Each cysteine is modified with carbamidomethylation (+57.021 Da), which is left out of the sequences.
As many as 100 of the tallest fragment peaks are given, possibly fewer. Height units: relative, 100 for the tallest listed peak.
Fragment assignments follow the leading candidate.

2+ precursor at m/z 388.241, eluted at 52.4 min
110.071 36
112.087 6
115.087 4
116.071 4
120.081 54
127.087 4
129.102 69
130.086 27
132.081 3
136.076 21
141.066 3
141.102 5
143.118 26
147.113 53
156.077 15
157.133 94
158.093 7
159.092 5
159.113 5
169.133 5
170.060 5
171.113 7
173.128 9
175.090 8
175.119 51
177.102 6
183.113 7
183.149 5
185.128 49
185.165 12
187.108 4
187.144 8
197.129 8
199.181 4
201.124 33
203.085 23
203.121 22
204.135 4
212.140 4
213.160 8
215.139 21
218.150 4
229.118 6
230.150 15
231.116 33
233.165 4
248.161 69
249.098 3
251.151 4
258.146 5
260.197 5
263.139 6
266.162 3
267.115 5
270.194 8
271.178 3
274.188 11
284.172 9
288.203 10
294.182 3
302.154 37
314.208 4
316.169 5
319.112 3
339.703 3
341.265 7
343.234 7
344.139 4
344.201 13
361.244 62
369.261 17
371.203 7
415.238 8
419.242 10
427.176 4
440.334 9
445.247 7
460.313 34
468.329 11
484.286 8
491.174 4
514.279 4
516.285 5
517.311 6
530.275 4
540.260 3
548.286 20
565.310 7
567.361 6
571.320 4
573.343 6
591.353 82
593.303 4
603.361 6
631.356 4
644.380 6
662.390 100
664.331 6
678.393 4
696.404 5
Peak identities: y1 = 147.113, y2 = 260.197, y4 = 460.313, y5 = 591.353, y6 = 662.390, b2 = 185.128, b3 = 316.169, b5 = 516.285, y1-H2O = 129.102, y1-NH3 = 130.086, y5-H2O = 573.343, y6-H2O = 644.380, a2 = 157.133, internal-SLL = 314.208, internal-MSLL = 445.247
Peptide matches:
1) IAMSLLK (0.95)
Mods: none | Molecular formula: C35H66N8O9S | Calculated monoisotopic mass: 774.4673 Da | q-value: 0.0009 | Neutral mass: 774.467 Da | Order taken from the database: S4-L5

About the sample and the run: Digestion: trypsin. Tandem mass spectra were obtained on Orbitrap Exploris 480 by means of HCD fragmentation.